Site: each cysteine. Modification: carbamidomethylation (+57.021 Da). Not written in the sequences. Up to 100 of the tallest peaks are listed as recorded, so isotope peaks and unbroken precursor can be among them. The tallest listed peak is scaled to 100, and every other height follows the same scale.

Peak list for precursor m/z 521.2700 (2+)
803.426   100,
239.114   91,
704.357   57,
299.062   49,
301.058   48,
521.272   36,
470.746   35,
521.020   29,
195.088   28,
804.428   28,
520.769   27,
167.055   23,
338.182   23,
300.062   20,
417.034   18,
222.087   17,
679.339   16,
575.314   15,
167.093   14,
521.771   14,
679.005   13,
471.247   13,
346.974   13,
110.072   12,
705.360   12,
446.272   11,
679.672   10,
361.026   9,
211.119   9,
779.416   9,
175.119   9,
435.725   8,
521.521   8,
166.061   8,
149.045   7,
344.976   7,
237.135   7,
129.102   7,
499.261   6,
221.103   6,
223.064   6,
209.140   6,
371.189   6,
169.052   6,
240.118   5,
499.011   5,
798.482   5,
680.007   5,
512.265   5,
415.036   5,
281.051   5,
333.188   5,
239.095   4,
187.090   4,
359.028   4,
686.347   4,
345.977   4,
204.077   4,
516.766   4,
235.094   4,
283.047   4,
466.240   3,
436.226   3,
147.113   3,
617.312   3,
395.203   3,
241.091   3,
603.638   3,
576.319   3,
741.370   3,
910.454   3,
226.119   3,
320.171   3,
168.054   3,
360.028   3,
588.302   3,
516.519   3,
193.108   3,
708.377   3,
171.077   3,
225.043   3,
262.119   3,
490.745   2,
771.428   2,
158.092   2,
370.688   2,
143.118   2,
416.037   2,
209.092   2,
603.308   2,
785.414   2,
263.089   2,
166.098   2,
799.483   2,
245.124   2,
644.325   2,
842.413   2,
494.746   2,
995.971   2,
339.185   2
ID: THVEELASR
Confidence: 99%
Not ruled out: none in contention
Modifications: none | Precursor mass error: +0.4 ppm | Share of listed intensity explained: 48% | Bond coverage: 7 of 8
Identified fragments: 110.072 (Imm-H), 158.092 (y1-NH3), 175.119 (y1), 209.140 (internal HV-CO), 211.119 (a2), 221.103 (b2-H2O), 237.135 (internal HV), 239.114 (b2), 240.118 (b2 iso1), 245.124 (y2-NH3), 320.171 (b3-H2O), 333.188 (y3), 338.182 (b3), 339.185 (b3 iso1), 446.272 (y4), 470.746 (y8²⁺), 471.247 (internal VEEL), 512.265 (p-H2O²⁺), 521.272 (p²⁺), 521.771 (p²⁺ iso1), 575.314 (y5), 576.319 (y5 iso1), 686.347 (y6-H2O), 704.357 (y6), 705.360 (y6 iso1), 785.414 (y7-H2O), 803.426 (y7), 804.428 (y7 iso1)

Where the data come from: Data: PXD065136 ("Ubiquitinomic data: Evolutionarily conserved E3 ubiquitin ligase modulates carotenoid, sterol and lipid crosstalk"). Origin (species): Phaffia rhodozyma. Experimental condition: strain: CBS 6938; material: cells; time: 12 h culture; extract: K-ε-GG ubiquitin remnant peptide enrichment. The enzyme used for digestion was trypsin. The measurements used Q Exactive HF-X as the mass spectrometer and HCD for fragmentation.